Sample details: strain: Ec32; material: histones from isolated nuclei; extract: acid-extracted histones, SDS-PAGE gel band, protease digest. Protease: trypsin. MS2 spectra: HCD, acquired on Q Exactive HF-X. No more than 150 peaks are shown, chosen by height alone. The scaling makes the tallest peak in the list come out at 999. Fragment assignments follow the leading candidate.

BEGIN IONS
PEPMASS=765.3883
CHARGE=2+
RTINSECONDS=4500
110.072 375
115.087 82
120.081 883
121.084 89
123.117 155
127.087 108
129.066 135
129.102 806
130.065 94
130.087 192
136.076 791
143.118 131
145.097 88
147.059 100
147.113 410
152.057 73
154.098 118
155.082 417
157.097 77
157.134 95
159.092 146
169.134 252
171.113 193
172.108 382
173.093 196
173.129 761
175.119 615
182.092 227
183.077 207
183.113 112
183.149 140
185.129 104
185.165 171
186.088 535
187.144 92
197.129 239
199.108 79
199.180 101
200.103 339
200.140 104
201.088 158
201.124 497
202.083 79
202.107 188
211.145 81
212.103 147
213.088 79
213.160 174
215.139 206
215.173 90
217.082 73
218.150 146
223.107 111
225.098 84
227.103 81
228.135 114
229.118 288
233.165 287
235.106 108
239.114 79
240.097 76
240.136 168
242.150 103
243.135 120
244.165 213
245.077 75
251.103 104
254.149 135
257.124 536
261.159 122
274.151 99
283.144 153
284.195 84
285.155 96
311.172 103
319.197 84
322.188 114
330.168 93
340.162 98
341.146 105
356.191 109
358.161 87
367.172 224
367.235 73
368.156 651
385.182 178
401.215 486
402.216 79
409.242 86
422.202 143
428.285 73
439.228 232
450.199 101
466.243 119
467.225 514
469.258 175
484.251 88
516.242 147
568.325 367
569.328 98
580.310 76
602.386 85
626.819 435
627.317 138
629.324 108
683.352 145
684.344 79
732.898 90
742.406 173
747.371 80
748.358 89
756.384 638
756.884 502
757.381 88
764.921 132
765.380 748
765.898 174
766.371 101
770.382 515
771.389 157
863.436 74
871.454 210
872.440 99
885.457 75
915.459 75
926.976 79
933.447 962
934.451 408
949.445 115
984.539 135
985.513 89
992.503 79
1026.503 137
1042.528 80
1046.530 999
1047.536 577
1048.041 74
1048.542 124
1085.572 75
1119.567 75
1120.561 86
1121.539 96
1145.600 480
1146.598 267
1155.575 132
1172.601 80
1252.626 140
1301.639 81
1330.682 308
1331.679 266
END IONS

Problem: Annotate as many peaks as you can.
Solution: y1+ +R = 175.12, y2+ +F = 322.19, y3+ +F = 469.26, y4+ +V = 568.33, y5+ +D = 683.35, y6+ +S = 770.38, y7+ +Y = 933.45, y7++ = 467.23, y8+ +L = 1046.53, y9+ +V = 1145.60, y11+ +GQ = 1330.68, b2+ +QA = 200.10, b3+ +G = 257.12, b4+ +Q = 385.18, b5+ +V = 484.25, b2-H2O+ = 182.09, b2-NH3+ = 183.08, b3-H2O+ = 239.11, b3-NH3+ = 240.10, b4-H2O+ = 367.17, b4-NH3+ = 368.16, b5-H2O+ = 466.24, b6-NH3+ = 580.31, a2+ = 172.11, parent-H2O++ = 756.38, internal-AG = 129.07, internal-VL-CO = 185.17, internal-GQ = 186.09, internal-QV-CO = 200.14, internal-VL = 213.16, internal-YS-CO = 223.11, internal-QV = 228.14, internal-YS = 251.10, internal-GQV = 285.16, internal-AGQV = 356.19, imm F = 120.08, imm Y = 136.08, imm F isotope = 121.08, y4+ isotope = 569.33, parent-H2O++ isotope = 756.88, parent-H2O++ 2nd isotope = 757.38, y6+ isotope = 771.39, y7+ isotope = 934.45, y8+ isotope = 1047.54, y8+ 2nd isotope = 1048.54, y9+ isotope = 1146.60, y11+ isotope = 1331.68

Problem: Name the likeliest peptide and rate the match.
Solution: QAGQVLYSDVFFR 0.99

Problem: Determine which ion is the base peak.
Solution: Peak at m/z 1046.530, assigned y8+: the last 8 residues (LYSDVFFR), charge 1+.

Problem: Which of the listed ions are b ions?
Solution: b2, b3, b4 and b5.

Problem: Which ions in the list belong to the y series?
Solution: y1, y2, y3, y4, y5, y6, y7, y8, y9 and y11.